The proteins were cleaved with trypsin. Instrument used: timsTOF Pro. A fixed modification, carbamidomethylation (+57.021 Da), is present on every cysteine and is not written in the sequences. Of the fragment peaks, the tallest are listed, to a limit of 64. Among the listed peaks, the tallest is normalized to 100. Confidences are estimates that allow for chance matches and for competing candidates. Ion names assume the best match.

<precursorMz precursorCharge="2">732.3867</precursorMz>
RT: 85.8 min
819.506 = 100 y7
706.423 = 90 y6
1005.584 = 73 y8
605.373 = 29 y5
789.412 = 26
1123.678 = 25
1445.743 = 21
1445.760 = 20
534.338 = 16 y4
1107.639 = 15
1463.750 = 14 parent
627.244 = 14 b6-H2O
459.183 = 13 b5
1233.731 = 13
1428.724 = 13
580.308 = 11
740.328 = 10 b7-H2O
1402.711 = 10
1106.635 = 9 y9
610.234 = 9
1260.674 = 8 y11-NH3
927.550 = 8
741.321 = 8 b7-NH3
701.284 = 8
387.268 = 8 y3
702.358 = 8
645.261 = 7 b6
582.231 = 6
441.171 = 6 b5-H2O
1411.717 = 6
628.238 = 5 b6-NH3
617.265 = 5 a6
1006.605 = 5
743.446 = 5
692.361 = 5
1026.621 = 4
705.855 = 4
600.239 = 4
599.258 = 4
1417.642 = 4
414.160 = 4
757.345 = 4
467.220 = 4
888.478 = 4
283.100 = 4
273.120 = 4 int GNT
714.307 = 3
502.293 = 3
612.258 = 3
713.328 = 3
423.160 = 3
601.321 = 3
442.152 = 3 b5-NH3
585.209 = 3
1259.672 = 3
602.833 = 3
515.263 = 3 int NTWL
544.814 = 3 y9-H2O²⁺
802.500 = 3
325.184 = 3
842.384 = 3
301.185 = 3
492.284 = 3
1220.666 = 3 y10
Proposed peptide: GEGNTWLTAFVLR
How sure: 0.99
Chemical formula: C67H102N18O19
Mass error: +1.4 ppm
Bond coverage: 8 of 12
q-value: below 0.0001
Neutral mass: 1462.759 Da
Residues whose order the peaks leave open: G1-G3, V11-R13